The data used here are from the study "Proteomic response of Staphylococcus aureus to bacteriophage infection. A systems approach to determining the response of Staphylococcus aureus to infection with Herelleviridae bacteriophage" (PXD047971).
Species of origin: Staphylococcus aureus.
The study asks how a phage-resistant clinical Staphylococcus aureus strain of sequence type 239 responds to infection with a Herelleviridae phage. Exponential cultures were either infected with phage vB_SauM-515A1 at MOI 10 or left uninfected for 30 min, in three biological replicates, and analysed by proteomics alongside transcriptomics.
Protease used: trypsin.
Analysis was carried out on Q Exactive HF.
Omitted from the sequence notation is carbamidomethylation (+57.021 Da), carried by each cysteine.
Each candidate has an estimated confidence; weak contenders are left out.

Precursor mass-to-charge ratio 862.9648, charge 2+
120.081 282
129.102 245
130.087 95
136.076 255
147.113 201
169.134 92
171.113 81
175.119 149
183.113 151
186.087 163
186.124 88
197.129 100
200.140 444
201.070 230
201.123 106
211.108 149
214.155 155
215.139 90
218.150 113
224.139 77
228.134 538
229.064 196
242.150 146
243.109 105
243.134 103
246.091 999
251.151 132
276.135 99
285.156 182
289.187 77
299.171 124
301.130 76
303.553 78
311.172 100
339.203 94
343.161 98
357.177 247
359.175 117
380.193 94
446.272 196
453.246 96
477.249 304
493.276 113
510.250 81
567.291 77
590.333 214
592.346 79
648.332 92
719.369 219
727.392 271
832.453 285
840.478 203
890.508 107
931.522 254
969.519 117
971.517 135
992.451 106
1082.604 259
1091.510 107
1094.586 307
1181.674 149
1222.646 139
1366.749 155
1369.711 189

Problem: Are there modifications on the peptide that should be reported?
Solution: None.

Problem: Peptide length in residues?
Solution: A total of 16 residues.

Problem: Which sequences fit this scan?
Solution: MNIGQVLELHLGMAAK
Reliability: 0.99

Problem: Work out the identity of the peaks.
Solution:
- 129.102: y1-H2O
- 130.087: y1-NH3
- 147.113: y1
- 200.140: y2-H2O
- 201.123: y2-NH3
- 218.150: y2
- 229.064: b2-NH3
- 246.091: b2
- 285.156: NIG internal
- 289.187: y3
- 299.171: IGQ internal
- 359.175: b3
- 380.193: ELH internal
- 477.249: y5
- 493.276: LELH internal
- 590.333: y6
- 727.392: y7
- 840.478: y8
- 969.519: y9
- 1082.604: y10
- 1181.674: y11
- 1366.749: y13

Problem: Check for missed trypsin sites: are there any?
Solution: Zero missed sites.